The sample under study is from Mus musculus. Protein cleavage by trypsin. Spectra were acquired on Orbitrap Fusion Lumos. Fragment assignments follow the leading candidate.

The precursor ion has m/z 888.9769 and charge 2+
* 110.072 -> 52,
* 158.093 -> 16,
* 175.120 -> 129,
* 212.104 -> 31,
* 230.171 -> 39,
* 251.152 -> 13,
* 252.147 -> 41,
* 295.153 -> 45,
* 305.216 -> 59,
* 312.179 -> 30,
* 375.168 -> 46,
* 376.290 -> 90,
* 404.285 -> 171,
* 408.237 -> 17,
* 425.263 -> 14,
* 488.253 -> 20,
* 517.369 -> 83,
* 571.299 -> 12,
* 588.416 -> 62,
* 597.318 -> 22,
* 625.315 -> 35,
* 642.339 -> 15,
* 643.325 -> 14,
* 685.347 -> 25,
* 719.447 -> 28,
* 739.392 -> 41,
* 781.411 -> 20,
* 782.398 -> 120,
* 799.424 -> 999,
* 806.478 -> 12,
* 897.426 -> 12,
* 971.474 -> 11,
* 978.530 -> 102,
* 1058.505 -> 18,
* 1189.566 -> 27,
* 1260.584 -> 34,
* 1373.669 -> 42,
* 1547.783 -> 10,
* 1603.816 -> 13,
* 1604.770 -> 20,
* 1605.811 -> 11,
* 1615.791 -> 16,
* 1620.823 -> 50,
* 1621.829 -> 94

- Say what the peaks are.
  y_6 799.42
b_1 404.29
y_1 175.12
y_6-17 782.40
b_7 978.53
a_1 376.29
b_2 517.37
whole tag 305.22
imm. H 110.07
internal PNY 375.17
y_2-17 295.15
y_12 1373.67
internal PNYLH 625.32
y_11 1260.58
internal PN 212.10
y_2 312.18
b_4 719.45
y_5-17 685.35
internal PNYL 488.25
y_9 1058.51
y_3-17 408.24
y_1-17 158.09
y_3 425.26
internal LH 251.15
y_7-17 897.43
b_5 806.48
y_4-17 571.30
y_8 971.47

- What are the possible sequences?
  [TMTpro]-VLAMSGDPNYLHR, 99%

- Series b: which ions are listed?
  b1, b2, b4, b5 and b7.